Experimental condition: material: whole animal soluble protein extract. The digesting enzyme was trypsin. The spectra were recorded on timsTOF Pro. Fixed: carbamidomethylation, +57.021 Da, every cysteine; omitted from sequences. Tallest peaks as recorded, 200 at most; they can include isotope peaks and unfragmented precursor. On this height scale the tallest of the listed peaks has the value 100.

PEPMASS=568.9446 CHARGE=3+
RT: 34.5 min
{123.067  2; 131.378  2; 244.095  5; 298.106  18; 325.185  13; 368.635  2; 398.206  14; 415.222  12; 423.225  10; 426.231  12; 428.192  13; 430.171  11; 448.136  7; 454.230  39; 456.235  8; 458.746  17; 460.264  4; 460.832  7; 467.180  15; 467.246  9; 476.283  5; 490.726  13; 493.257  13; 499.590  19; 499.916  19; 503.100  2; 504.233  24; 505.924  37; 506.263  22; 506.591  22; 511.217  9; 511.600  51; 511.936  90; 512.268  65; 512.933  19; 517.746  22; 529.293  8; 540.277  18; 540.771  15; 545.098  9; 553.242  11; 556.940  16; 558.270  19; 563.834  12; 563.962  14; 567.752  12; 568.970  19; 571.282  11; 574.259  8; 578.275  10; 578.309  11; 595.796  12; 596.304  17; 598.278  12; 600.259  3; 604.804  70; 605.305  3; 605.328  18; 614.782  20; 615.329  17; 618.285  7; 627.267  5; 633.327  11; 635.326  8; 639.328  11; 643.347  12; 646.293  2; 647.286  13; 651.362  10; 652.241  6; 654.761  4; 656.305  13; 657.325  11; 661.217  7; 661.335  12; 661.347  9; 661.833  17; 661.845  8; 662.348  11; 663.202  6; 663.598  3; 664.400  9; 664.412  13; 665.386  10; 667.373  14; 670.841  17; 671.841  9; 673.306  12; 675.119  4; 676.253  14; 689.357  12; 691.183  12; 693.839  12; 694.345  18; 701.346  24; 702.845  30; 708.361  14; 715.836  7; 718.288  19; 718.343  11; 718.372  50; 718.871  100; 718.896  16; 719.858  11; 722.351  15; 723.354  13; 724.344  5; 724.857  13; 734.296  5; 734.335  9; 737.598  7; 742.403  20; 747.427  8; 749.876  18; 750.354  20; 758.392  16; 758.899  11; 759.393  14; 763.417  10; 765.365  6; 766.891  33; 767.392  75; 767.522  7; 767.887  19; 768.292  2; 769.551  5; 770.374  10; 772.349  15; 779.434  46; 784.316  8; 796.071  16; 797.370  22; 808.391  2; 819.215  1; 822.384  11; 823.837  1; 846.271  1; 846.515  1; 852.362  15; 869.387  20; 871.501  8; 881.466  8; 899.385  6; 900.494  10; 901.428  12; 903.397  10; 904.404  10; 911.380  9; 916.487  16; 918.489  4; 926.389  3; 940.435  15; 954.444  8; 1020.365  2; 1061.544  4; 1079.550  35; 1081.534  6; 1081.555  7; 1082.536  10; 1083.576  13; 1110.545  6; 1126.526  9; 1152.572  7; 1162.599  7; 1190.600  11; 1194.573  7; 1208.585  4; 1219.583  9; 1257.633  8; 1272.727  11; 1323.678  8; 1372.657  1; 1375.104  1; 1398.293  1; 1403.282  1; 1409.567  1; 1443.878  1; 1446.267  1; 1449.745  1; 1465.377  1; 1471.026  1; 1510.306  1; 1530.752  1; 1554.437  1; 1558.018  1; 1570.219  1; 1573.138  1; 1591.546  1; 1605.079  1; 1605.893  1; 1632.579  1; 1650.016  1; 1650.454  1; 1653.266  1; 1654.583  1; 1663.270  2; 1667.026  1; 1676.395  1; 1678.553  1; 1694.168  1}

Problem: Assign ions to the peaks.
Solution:
  423.225 y3 +FEK
  664.400 y5 +KI
  779.434 y6 +D
  916.487 y7 +H
  458.746 y7²⁺
  1079.550 y8 +Y
  540.277 y8²⁺
  1208.585 y9 +E
  604.804 y9²⁺
  661.347 y10²⁺ +L
  718.372 y11²⁺ +N
  766.891 y12²⁺ +P
  511.600 y12³⁺
  926.389 b8
  1061.544 y8-H2O
  1190.600 y9-H2O
  595.796 y9-H2O²⁺
  758.392 y12-NH3²⁺
  511.936 y12³⁺+i
  512.268 y12³⁺+2i
  605.305 y9²⁺+i
  661.845 y10²⁺+i
  662.348 y10²⁺+2i
  758.899 y12-NH3²⁺+i

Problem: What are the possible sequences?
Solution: GDPNLEYHDKIFEK (99%)